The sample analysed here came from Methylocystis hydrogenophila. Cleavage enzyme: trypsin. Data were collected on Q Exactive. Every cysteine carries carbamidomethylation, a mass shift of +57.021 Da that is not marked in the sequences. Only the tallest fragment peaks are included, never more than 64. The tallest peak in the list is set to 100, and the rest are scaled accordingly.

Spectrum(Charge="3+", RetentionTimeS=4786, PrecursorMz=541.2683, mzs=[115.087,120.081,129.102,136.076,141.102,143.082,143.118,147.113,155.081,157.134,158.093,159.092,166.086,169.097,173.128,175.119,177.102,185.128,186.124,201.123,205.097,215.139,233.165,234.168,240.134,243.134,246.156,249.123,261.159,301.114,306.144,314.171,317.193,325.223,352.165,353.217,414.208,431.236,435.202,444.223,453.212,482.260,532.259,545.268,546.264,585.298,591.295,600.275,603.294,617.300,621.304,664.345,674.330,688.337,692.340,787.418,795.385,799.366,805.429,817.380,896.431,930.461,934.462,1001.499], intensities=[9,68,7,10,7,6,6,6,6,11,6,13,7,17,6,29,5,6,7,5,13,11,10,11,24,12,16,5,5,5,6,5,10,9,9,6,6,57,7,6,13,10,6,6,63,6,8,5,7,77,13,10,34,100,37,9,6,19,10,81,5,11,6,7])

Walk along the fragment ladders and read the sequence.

For precursor m/z 541.2683 and charge 3+: neutral mass 1620.783 Da.

Stepping through the y ions from the C-terminus, beginning from water plus a proton (19.018):
y1 175.119: +156.101 = R
y2 246.156: +71.037 = A
y3 317.193: +71.037 = A
y4 431.236: +114.043 = N
y5 546.264: +115.028 = D
y6 617.300: +71.036 = A
y7 688.337: +71.037 = A
y8 817.380: +129.043 = E
y9 930.461: +113.081 = L/I
y10 1001.499: +71.038 = A
From the final y ion to the full peptide (MH+): 620.29 = residues left unassigned

b ions: N-terminus first, starting mass one proton (1.007):
b2 205.097: +204.090 = a gap, perhaps F + G
b3 352.165: +147.068 = F
b4 453.212: +101.047 = T
b6 621.304: +168.092 = a gap, perhaps A + P
b7 692.340: +71.036 = A
b8 805.429: +113.089 = L/I
b9 934.462: +129.033 = E

Reading, N- to C-terminus: (204.090 Da)FT(168.092 Da)ALEAADNAAR (unresolved stretches are given as masses). L stands for leucine or isoleucine, which have the same mass.

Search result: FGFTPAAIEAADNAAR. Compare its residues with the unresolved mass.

204.090 Da is FG, whose residues add up to 204.090.
168.092 Da is PA, whose residues add up to 168.090.
Its calculated mass is 1620.790 Da, and the precursor gives 1620.783.

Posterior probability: 99%
Labelled peaks: 175.119 [y1]; 246.156 [y2]; 317.193 [y3]; 431.236 [y4]; 546.264 [y5]; 617.300 [y6]; 688.337 [y7]; 817.380 [y8]; 930.461 [y9]; 1001.499 [y10]; 585.298 [y12^2]; 205.097 [b2]; 352.165 [b3]; 453.212 [b4]; 621.304 [b6]; 692.340 [b7]; 805.429 [b8]; 934.462 [b9]; 158.093 [y1-NH3]; 414.208 [y4-NH3]; 600.275 [y6-NH3]; 799.366 [y8-H2O]; 435.202 [b4-H2O]; 532.259 [b5-H2O]; 603.294 [b6-H2O]; 674.330 [b7-H2O]; 787.418 [b8-H2O]; 177.102 [a2]; 664.345 [a7]; 115.087 [internal-AA-CO]; 141.102 [internal-PA-CO]; 143.082 [internal-AA]; 157.134 [internal-AI-CO]; 169.097 [internal-PA]; 185.128 [internal-AI]; 215.139 [internal-IE-CO]; 240.134 [internal-PAA]; 243.134 [internal-IE]; 249.123 [internal-FT]; 301.114 [internal-ADN]; 306.144 [internal-GFT]; 314.171 [internal-AIE]; 353.217 [internal-PAAI]; 482.260 [internal-PAAIE]; 120.081 [imm F]